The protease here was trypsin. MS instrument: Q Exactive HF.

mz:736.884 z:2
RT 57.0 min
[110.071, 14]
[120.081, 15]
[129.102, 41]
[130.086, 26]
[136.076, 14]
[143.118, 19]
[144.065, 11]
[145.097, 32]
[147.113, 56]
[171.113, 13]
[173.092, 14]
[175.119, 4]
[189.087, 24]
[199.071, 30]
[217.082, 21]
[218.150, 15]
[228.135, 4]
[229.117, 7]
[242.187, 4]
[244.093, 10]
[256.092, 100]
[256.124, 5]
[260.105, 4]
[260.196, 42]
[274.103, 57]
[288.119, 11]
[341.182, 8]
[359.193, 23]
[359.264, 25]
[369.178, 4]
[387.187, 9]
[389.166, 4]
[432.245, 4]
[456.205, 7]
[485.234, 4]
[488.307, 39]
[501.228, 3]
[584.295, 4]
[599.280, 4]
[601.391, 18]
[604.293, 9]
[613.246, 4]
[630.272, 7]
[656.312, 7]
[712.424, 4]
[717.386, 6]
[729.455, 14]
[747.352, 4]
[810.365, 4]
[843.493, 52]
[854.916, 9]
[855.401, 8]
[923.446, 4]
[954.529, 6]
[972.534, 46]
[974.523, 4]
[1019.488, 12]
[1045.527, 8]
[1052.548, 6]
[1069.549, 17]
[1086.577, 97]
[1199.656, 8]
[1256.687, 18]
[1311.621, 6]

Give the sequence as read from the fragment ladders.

The precursor's neutral mass is 1471.753 Da, given m/z 736.884 and charge 2+.

y ions read from the C-terminal end; the starting point is water plus a proton (19.018):
y1 147.113: +128.095 = K
y2 260.196: +113.083 = L/I
y3 359.264: +99.068 = V
y4 488.307: +129.043 = E
y5 601.391: +113.084 = L/I
y6 729.455: +128.064 = Q
y7 843.493: +114.038 = N
y8 972.534: +129.041 = E
y9 1086.577: +114.043 = N
y10 1199.656: +113.079 = L/I
y11 1256.687: +57.031 = G
What remains between the final y ion and the whole peptide (MH+)? 216.07 = a gap that could be D + T, or E + S

b series, read from the N-terminus, beginning at a proton (1.007):
b2 217.082: +216.075 = a gap that could be D + T, or E + S
b3 274.103: +57.021 = G
b4 387.187: +113.084 = L/I
b5 501.228: +114.041 = N
b6 630.272: +129.044 = E

From these steps alone: [216.075]GLNENQLEVLK. Mass does not tell L from I, so L stands for either.

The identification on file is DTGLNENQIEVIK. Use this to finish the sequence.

216.075 Da is DT, whose residues add up to 216.075.
Total: 1471.752 Da calculated, 1471.753 Da from the precursor.

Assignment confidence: almost certain
Peak labels: y(1)-H2O at 129.10, y(1)-NH3 at 130.09, internal GL-CO at 143.12, y(1) at 147.11, internal GL at 171.11, a(2) at 189.09, b(2)-H2O at 199.07, b(2) at 217.08, internal LN at 228.14, internal EV at 229.12, y(2)-H2O at 242.19, internal NE at 244.09, b(3)-H2O at 256.09, y(2) at 260.20, b(3) at 274.10, a(4) at 359.19, y(3) at 359.26, b(4)-H2O at 369.18, b(4) at 387.19, internal ENQI at 485.23, y(4) at 488.31, b(5) at 501.23, y(5) at 601.39, b(6)-NH3 at 613.25, b(6) at 630.27, y(6)-NH3 at 712.42, y(6) at 729.46, y(7) at 843.49, y(8)-H2O at 954.53, y(8) at 972.53, y(9)-NH3 at 1069.55, y(9) at 1086.58, y(10) at 1199.66, y(11) at 1256.69
Apparently also in the isolation window: TADTILFHHEGGVDIGDVDAK (3+, m/z 737.36): b(2) at 173.09, y(2) at 218.15, b(3) at 288.12, b(4) at 389.17, y(4) at 432.25, y(6) at 604.29, y(13) at 1311.62